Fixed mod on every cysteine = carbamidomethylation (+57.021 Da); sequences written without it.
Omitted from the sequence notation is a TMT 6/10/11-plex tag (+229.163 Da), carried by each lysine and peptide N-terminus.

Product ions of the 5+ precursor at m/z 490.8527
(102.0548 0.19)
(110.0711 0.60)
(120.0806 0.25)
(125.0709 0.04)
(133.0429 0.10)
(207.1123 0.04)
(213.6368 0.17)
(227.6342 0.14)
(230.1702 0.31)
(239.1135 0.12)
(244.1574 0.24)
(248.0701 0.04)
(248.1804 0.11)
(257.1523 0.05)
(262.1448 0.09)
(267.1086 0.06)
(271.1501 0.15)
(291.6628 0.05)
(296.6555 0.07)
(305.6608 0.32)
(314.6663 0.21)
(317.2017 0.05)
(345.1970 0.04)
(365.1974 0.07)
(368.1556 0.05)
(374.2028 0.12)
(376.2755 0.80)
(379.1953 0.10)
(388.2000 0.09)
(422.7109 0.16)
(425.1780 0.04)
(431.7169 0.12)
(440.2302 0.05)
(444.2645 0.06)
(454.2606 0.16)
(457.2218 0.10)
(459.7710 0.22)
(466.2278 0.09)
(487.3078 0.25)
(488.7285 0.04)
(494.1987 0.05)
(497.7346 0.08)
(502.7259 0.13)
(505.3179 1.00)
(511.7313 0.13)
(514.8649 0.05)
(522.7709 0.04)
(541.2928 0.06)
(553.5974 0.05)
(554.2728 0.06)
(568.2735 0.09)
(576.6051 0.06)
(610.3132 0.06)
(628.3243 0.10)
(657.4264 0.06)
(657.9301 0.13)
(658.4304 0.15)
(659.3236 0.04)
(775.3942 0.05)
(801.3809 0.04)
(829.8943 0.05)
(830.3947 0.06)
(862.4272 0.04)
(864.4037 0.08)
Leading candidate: SHSSFSCLVTHEGSTVEK, very strong
PTMs: only the fixed ones
Elemental formula: C99[13C]8H170N26[15N]2O35S
Calculated monoisotopic mass: 2449.2313 Da
Error: -1.7 ppm
Share of listed intensity explained: 77%
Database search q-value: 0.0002
Precursor neutral mass: 2449.227 Da
Labelled peaks:
- 376.2755: y1
- 505.3179: y2
- 317.2017: b1
- 454.2606: b2
- 227.6342: b2^2+
- 541.2928: b3
- 271.1501: b3^2+
- 628.3243: b4
- 314.6663: b4^2+
- 775.3942: b5
- 388.2000: b5^2+
- 862.4272: b6
- 431.7169: b6^2+
- 511.7313: b7^2+
- 568.2735: b8^2+
- 801.3809: b12^2+
- 829.8943: b13^2+
- 553.5974: b13^3+
- 487.3078: y2-H2O
- 244.1574: y2-H2O^2+
- 262.1448: b3-H2O^2+
- 610.3132: b4-H2O
- 305.6608: b4-H2O^2+
- 379.1953: b5-H2O^2+
- 422.7109: b6-H2O^2+
- 502.7259: b7-H2O^2+
- 659.3236: b10-H2O^2+
- 864.4037: b14-H2O^2+
- 239.1135: internal TH
- 248.0701: internal SC
- 267.1086: internal HE
- 368.1556: internal THE
- 425.1780: internal THEG
- 102.0548: Imm-E
- 110.0711: Imm-H
- 120.0806: Imm-F
- 133.0429: Imm-C(cam)
- 230.1702: cleaved tag
- 830.3947: b13^2+ isotope

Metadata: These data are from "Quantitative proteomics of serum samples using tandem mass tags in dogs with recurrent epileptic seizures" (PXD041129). Sampled organism(s): Canis lupus. Experimental condition: material: serum. For digestion, trypsin was used. The measurements were made on Q Exactive.